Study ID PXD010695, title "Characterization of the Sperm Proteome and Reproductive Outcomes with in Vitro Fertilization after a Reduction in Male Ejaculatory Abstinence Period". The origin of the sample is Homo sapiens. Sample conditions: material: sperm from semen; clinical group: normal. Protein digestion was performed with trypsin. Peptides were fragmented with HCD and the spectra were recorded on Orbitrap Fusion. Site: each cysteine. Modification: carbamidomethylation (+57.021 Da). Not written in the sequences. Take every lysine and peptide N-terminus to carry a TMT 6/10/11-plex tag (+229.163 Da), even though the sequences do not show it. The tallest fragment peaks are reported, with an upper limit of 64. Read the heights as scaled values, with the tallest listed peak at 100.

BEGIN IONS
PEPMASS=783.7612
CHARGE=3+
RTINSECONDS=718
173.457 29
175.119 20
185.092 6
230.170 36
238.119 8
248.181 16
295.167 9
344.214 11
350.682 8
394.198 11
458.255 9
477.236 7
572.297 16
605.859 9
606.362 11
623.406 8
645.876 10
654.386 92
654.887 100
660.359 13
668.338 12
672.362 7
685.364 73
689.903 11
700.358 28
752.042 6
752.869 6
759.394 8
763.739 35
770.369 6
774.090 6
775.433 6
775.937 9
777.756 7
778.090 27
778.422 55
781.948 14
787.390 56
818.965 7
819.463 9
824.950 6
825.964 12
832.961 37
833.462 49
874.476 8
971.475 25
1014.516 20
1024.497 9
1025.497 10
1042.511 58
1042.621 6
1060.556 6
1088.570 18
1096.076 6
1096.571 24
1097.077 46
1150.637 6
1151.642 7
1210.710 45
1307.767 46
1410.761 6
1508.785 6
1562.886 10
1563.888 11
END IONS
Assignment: NNNQSPSAPPAKPPSTQR
Reliability: very strong, 99%
Other possibilities: nothing close
Modifications: only the fixed ones
Calculated monoisotopic mass: 2348.2603 Da
Precursor error: +0.6 ppm
Share of listed intensity explained: 74%
Bond coverage: 11 of 17
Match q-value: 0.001
Protein match: A-kinase anchor protein 4 (AKAP4, Q5JQC9)
Protein positions: 186-203
Organism: Homo sapiens
Precursor neutral mass: 2348.262 Da
Termini: one end was not made by the enzyme
Order not fixed by the main ion series: P6-S7, P10-A11, P13-Q17
Annotation: 175.12 -> y1 | 685.36 -> y6 | 1042.62 -> y7 | 1210.71 -> y9 | 605.86 -> y9++ | 1307.77 -> y10 | 654.39 -> y10++ | 689.90 -> y11++ | 1562.89 -> y13 | 781.95 -> y13++ | 344.21 -> b1 | 458.26 -> b2 | 572.30 -> b3 | 700.36 -> b4 | 787.39 -> b5 | 971.48 -> b7 | 1042.51 -> b8 | 832.96 -> b12++ | 668.34 -> y6-NH3 | 645.88 -> y10-NH3++ | 770.37 -> b5-NH3 | 1024.50 -> b8-H2O | 672.36 -> a4 | 759.39 -> a5 | 1014.52 -> a8 | 777.76 -> precursor-H2O+++ | 778.09 -> precursor-NH3+++ | 185.09 -> int SP | 623.41 -> int PPAK | 230.17 -> cleaved tag | 606.36 -> y9++ iso1 | 654.89 -> y10++ iso1 | 778.42 -> precursor-NH3+++ iso1 | 833.46 -> b12++ iso1 | 1025.50 -> b8-H2O iso1 | 1563.89 -> y13 iso1